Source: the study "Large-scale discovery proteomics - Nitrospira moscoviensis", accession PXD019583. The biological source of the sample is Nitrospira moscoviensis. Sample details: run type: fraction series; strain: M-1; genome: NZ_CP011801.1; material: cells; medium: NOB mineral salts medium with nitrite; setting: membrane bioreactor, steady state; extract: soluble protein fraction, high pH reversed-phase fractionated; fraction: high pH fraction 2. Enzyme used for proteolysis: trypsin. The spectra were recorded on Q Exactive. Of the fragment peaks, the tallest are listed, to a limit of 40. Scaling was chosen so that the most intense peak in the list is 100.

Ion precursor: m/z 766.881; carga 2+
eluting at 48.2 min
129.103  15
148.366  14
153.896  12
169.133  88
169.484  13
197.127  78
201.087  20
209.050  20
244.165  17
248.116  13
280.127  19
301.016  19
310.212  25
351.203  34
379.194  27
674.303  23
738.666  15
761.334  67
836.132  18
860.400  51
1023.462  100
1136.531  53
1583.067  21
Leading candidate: EAPVLYVSGEESPR (0.90)
Mods: none
Monoisotopic mass: 1531.7518 Da
Share of listed intensity explained: 62%
Bonds covered: 5 of 13
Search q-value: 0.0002
From protein: DNA repair protein RadA (radA, A0A0K2GBC9)
Location: 115-128
Protein's organism: Nitrospira moscoviensis
Precursor neutral mass: 1531.747 Da
Order not shown by the fragments: E1-A2, P3-L5, G9-R14
Peak labels:
1023.46  y9
169.13  internal PV-CO
197.13  internal PV
761.33  y7
860.40  y8
379.19  b4-H2O
674.30  y6
201.09  b2
280.13  b3-H2O